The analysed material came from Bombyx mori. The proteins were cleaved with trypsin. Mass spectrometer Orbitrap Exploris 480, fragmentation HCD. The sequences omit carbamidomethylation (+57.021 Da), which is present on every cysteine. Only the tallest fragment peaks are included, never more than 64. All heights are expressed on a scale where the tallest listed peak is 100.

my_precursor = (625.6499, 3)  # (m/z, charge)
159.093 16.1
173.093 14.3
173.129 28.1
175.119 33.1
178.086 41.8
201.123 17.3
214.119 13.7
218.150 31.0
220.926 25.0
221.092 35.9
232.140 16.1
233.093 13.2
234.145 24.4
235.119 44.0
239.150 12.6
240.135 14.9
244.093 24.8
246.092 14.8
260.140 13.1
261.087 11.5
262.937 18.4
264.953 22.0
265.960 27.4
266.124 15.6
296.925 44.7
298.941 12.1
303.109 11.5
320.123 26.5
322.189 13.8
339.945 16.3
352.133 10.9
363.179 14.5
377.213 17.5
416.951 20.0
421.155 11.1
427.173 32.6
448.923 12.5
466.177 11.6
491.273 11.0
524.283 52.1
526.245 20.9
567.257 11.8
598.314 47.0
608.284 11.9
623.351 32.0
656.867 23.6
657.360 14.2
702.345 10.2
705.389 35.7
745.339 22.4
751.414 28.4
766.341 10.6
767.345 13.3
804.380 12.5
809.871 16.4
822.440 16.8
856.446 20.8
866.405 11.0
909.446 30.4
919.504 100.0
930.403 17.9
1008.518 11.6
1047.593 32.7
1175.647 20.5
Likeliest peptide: YGMNPHQKPAQVFTTR
Posterior probability: 0.99
Modifications: none
Calculated mass: 1873.9257 Da
Backbone bonds with an ion: 14 of 15
Protein: Bifunctional purine biosynthesis protein ATIC (A0A8R2HNV9)
Protein positions: 209-224
Precursor neutral mass: 1873.928 Da
Order taken from the database: none
Annotated peaks:
y1	175.119
y3	377.213
y4	524.283
y5	623.351
y6	751.414
y7	822.440
y8	919.504
y9	1047.593
y10	1175.647
y11^2+	656.867
y12^2+	705.389
y15^2+	856.446
b2	221.092
b3	352.133
b4	466.177
int(PHQ)	363.179
int(PHQK)	491.273